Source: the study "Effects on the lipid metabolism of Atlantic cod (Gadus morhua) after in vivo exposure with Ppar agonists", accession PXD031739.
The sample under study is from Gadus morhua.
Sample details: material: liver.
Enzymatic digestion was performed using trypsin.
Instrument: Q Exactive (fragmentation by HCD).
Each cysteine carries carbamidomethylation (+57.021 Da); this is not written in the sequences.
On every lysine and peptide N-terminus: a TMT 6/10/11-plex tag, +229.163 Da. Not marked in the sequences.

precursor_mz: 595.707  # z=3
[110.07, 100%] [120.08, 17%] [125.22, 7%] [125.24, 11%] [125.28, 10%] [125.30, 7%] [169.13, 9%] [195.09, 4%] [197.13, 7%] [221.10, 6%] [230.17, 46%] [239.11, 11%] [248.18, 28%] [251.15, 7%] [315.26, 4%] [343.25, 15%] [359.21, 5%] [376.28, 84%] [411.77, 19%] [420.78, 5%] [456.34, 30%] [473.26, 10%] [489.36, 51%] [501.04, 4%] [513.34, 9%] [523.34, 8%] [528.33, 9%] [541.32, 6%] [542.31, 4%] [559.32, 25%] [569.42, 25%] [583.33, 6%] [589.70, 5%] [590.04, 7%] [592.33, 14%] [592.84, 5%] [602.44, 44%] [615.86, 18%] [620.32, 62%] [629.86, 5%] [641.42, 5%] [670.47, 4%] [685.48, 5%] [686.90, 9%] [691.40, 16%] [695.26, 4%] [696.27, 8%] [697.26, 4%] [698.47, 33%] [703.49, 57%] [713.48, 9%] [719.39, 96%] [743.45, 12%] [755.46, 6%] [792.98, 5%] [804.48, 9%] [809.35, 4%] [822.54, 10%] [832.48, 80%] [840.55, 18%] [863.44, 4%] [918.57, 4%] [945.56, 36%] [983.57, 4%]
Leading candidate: EGGFVLLHTLLK 0.99
Calculated monoisotopic mass: 1784.0966 Da; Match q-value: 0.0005; Neutral mass: 1784.099 Da; Order taken from the database: none
Peak annotations:
mz,ion
376.28,y1
489.36,y2
602.44,y3
703.49,y4
840.55,y5
420.78,y5^2
359.21,b1
473.26,b3
620.32,b4
719.39,b5
832.48,b6
945.56,b7
685.48,y4-18
822.54,y5-18
411.77,y5-18^2
583.33,b9-18^2
592.33,a4
691.40,a5
804.48,a6
589.70,parent-18^3
221.10,HT-18 internal
239.11,HT internal
251.15,LH internal
110.07,H immonium
120.08,F immonium
230.17,cleaved tag
590.04,parent-18^3 13C